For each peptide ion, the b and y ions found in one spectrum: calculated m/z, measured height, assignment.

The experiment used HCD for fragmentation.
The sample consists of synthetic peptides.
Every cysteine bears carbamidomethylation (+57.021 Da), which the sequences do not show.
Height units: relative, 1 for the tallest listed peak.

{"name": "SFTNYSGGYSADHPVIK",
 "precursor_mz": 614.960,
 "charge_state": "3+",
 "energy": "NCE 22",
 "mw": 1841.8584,
 "data": {"147.11": [0.031, "y1"], "235.11": [0.306, "b2"], "260.20": [0.015, "y2"], "297.19": [0.014, "y5^2+"], "336.16": [0.080, "b3"], "390.22": [0.007, "y7^2+"], "433.74": [0.016, "y8^2+"], "450.20": [0.022, "b4"], "456.32": [0.051, "y4"], "515.27": [0.014, "y9^2+"], "543.78": [0.022, "y10^2+"], "572.29": [0.128, "y11^2+"], "593.38": [0.029, "y5"], "613.26": [0.051, "b5"], "615.81": [0.742, "y12^2+"], "697.34": [0.317, "y13^2+"], "700.29": [0.006, "b6"], "708.40": [0.023, "y6"], "754.36": [0.316, "y14^2+"], "779.44": [0.021, "y7"], "804.89": [1.000, "y15^2+"], "848.88": [0.004, "b16^2+"], "866.47": [0.048, "y8"], "878.42": [0.007, "y16^2+"], "1029.54": [0.006, "y9"], "1086.56": [0.008, "y10"], "1143.58": [0.015, "y11"], "1230.61": [0.020, "y12"], "1393.67": [0.005, "y13"]}}

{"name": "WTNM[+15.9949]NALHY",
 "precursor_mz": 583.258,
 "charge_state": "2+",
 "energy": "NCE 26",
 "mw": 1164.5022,
 "data": {"182.08": [0.165, "y1"], "288.13": [0.364, "b2"], "319.14": [0.443, "y2"], "382.67": [0.026, "y6^2+"], "402.18": [0.043, "b3"], "432.22": [0.182, "y3"], "439.69": [0.174, "y7^2+"], "490.22": [0.147, "y8^2+"], "492.72": [0.277, "b8^2+"], "503.26": [0.148, "y4"], "549.21": [0.042, "b4"], "617.30": [0.208, "y5"], "663.26": [0.015, "b5"], "734.29": [0.040, "b6"], "764.34": [0.172, "y6"], "847.38": [0.090, "b7"], "878.38": [1.000, "y7"], "979.43": [0.624, "y8"]}}

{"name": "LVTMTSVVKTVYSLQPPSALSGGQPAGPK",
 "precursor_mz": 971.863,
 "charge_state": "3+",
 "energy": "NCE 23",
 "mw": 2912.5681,
 "data": {"147.11": [0.014, "y1"], "213.16": [0.026, "b2"], "244.17": [0.015, "y2"], "301.19": [0.017, "y3"], "314.21": [0.024, "b3"], "456.25": [0.008, "y10^2+"], "469.28": [0.031, "y5"], "546.30": [0.015, "b5"], "583.81": [0.013, "y13^2+"], "632.34": [1.000, "y14^2+"], "633.33": [0.178, "b6"], "696.37": [0.036, "y15^2+"], "705.39": [0.011, "b13^2+"], "711.38": [0.051, "y8"], "732.40": [0.013, "b7"], "761.93": [0.010, "b14^2+"], "798.41": [0.052, "y9"], "825.96": [0.012, "b15^2+"], "831.46": [0.016, "b8"], "874.49": [0.011, "b16^2+"], "877.96": [0.009, "y18^2+"], "911.49": [0.044, "y10"], "982.53": [0.023, "y11"], "1060.61": [0.018, "b10"], "1069.56": [0.016, "y12"], "1091.60": [0.010, "y22^2+"], "1141.13": [0.010, "y23^2+"], "1159.68": [0.025, "b11"], "1166.62": [0.062, "y13"], "1263.67": [0.316, "y14"], "1322.74": [0.022, "b12"], "1391.73": [0.029, "y15"], "1409.77": [0.012, "b13"], "1522.85": [0.017, "b14"], "1650.91": [0.107, "b15"]}}

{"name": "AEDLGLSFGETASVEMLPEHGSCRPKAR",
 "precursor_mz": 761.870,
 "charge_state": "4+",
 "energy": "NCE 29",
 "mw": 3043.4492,
 "data": {"175.12": [0.243, "y1"], "201.09": [0.354, "b2"], "316.11": [0.874, "b3"], "429.20": [0.047, "b4"], "432.22": [0.071, "y11^3+"], "466.25": [0.063, "y8^2+"], "471.30": [0.067, "y4"], "486.22": [0.144, "b5"], "534.78": [0.247, "y9^2+"], "599.30": [0.154, "y10^2+"], "599.30": [0.154, "b6"], "647.83": [1.000, "y11^2+"], "686.34": [0.062, "b7"], "704.37": [0.241, "y12^2+"], "769.89": [0.402, "y13^2+"], "834.41": [0.628, "y14^2+"], "883.94": [0.333, "y15^2+"], "927.46": [0.595, "y16^2+"], "962.98": [0.325, "y17^2+"], "1013.50": [0.282, "y18^2+"], "1078.02": [0.083, "y19^2+"], "1106.53": [0.266, "y20^2+"], "1223.58": [0.114, "y22^2+"]}}

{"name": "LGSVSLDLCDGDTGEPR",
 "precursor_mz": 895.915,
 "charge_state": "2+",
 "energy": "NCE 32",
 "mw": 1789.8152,
 "data": {"171.11": [0.201, "b2"], "175.12": [0.068, "y1"], "258.14": [0.445, "b3"], "272.17": [0.967, "y2"], "357.21": [0.056, "b4"], "401.21": [0.032, "y3"], "444.25": [0.085, "b5"], "458.24": [0.128, "y4"], "503.70": [0.026, "y9^2+"], "557.33": [0.034, "b6"], "559.28": [0.755, "y5"], "672.36": [0.098, "b7"], "674.31": [0.070, "y6"], "717.81": [0.008, "y13^2+"], "731.33": [0.692, "y7"], "785.44": [0.014, "b8"], "846.36": [0.398, "y8"], "1006.39": [0.820, "y9"], "1119.47": [0.646, "y10"], "1234.50": [1.000, "y11"], "1347.58": [0.415, "y12"], "1434.62": [0.796, "y13"], "1533.68": [0.032, "y14"], "1620.72": [0.014, "y15"], "1677.74": [0.021, "y16"]}}

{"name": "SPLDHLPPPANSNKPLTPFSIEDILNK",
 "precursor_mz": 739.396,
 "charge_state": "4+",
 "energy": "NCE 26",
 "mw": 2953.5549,
 "data": {"131.08": [0.015, "y2^2+"], "147.11": [0.078, "y1"], "185.09": [0.036, "b2"], "244.17": [0.014, "y4^2+"], "261.16": [0.222, "y2"], "298.18": [0.026, "b3"], "374.24": [0.144, "y3"], "380.70": [0.303, "b7^2+"], "413.20": [0.031, "b4"], "422.74": [0.123, "y7^2+"], "429.23": [0.524, "b8^2+"], "466.26": [0.061, "y8^2+"], "477.76": [0.127, "b9^2+"], "487.32": [0.119, "y4"], "513.27": [0.164, "b10^2+"], "522.61": [0.014, "b15^3+"], "550.26": [0.077, "b5"], "560.30": [0.029, "b16^3+"], "570.30": [0.087, "b11^2+"], "588.32": [1.000, "y10^2+"], "593.98": [0.087, "b17^3+"], "602.35": [0.319, "y5"], "613.81": [0.077, "b12^2+"], "626.34": [0.118, "b18^3+"], "638.84": [0.049, "y11^2+"], "663.35": [0.730, "b6"], "670.83": [0.018, "b13^2+"], "675.36": [0.043, "b19^3+"], "700.04": [0.042, "y19^3+"], "704.37": [0.094, "b20^3+"], "731.39": [0.779, "y6"], "732.40": [0.358, "y20^3+"], "734.88": [0.175, "b14^2+"], "760.40": [0.190, "b7"], "764.75": [0.113, "y21^3+"], "783.41": [0.034, "b15^2+"], "839.95": [0.090, "b16^2+"], "844.48": [0.350, "y7"], "857.45": [0.073, "b8"], "864.98": [0.030, "y15^2+"], "886.47": [0.031, "y24^3+"], "890.47": [0.733, "b17^2+"], "908.50": [0.057, "y16^2+"], "931.51": [0.579, "y8"], "965.52": [0.112, "y17^2+"], "1001.04": [0.094, "y18^2+"], "1012.53": [0.120, "b19^2+"], "1025.54": [0.075, "b10"], "1049.56": [0.167, "y19^2+"], "1056.05": [0.133, "b20^2+"], "1078.58": [0.130, "y9"], "1098.09": [0.033, "y20^2+"], "1139.58": [0.039, "b11"], "1175.63": [0.140, "y10"], "1276.68": [0.019, "y11"], "1340.66": [0.021, "b13"], "1486.82": [0.040, "y13"]}}

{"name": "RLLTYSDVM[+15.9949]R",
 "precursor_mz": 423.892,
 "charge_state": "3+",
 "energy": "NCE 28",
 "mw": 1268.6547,
 "data": {"175.12": [0.070, "y1"], "192.14": [0.004, "b3^2+"], "211.12": [0.052, "y3^2+"], "242.67": [0.016, "b4^2+"], "268.63": [0.028, "y4^2+"], "270.19": [0.151, "b2"], "312.14": [0.082, "y5^2+"], "322.15": [0.222, "y2"], "367.71": [0.028, "b6^2+"], "383.28": [0.402, "b3"], "393.68": [0.030, "y6^2+"], "421.22": [0.383, "y3"], "484.32": [1.000, "b4"], "536.25": [0.415, "y4"], "623.28": [0.595, "y5"], "647.39": [0.341, "b5"], "734.42": [0.031, "b6"], "786.35": [0.057, "y6"], "849.45": [0.068, "b7"], "887.39": [0.006, "y7"]}}